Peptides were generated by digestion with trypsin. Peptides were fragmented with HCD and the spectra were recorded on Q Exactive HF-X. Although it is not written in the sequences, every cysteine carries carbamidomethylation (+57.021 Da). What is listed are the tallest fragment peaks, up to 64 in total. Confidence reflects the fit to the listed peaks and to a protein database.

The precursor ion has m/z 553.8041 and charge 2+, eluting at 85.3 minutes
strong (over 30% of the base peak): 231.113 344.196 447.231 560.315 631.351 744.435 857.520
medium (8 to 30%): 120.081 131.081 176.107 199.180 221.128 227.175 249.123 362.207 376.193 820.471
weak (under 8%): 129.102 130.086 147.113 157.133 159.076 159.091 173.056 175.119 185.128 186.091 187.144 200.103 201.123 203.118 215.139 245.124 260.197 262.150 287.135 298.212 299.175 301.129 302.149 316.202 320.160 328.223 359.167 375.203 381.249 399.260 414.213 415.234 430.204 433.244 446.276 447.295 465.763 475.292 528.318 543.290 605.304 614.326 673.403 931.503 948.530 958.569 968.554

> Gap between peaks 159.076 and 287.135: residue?
A difference of 128.059 is observed; it matches glutamine (Q), residue mass 128.059.

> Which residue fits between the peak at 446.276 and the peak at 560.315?
The distance between the peaks is 114.039, which fits the residue mass of asparagine (N), 114.043.

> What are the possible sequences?
SAQFINWLK (prob. 0.99)

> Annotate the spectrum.
120.081 = imm F; 129.102 = y1-H2O; 130.086 = y1-NH3; 131.081 = a2; 147.113 = y1; 159.076 = b2; 159.091 = imm W; 260.197 = y2; 287.135 = b3; 375.203 = int. FIN; 414.213 = int. INW; 446.276 = y3; 543.290 = y4-NH3; 560.315 = y4; 673.403 = y5; 820.471 = y6; 931.503 = y7-NH3; 948.530 = y7

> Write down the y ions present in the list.
y1, y2, y3, y4, y5, y6 and y7.

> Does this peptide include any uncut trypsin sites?
It has none.

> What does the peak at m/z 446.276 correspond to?
m/z 446.276: y3, the last 3 residues (WLK), charge 1+.